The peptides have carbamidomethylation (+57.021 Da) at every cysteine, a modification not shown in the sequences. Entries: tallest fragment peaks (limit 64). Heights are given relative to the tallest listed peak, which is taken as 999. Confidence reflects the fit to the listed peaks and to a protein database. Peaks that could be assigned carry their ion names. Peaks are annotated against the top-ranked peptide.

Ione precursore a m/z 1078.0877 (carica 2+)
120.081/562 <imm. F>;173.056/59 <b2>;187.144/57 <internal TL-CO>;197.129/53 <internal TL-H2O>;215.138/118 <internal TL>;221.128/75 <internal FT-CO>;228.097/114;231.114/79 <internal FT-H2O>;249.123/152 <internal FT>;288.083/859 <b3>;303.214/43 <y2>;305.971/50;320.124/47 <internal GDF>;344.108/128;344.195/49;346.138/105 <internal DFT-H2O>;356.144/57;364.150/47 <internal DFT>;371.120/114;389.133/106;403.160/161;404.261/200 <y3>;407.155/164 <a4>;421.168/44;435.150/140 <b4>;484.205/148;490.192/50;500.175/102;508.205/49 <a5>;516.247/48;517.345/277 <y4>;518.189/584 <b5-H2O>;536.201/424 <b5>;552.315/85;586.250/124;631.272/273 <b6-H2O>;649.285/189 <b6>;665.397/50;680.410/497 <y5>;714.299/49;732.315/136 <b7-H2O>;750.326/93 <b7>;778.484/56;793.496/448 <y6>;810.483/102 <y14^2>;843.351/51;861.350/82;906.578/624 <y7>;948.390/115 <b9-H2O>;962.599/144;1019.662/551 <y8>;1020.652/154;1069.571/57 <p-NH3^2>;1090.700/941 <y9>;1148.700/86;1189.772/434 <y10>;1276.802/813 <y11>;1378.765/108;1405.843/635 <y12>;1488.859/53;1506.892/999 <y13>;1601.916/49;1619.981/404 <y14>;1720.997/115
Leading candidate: DGDFTLTESVAILLYLTRK
Certainty: confident, 99%
Molecular formula: C98H159N23O31
Monoisotopic mass: 2154.1572 Da
Error: +1.7 ppm
Share of listed intensity explained: 83%
Cleavages seen: 16 of 18
Source protein: Glutathione S-transferase theta-1 (GSTT1, P30711)
Taxon: Homo sapiens
Neutral mass: 2154.161 Da
Residues the ladder does not order: D1-G2, R18-K19

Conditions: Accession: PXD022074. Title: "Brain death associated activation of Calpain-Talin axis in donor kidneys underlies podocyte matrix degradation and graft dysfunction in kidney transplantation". Sample organism: Homo sapiens. Recorded for this sample: run type: fraction series; material: kidney cortex biopsy, pooled; fraction: gel slice 19. The proteins underwent trypsin digestion. Instrument for these spectra: Q Exactive HF.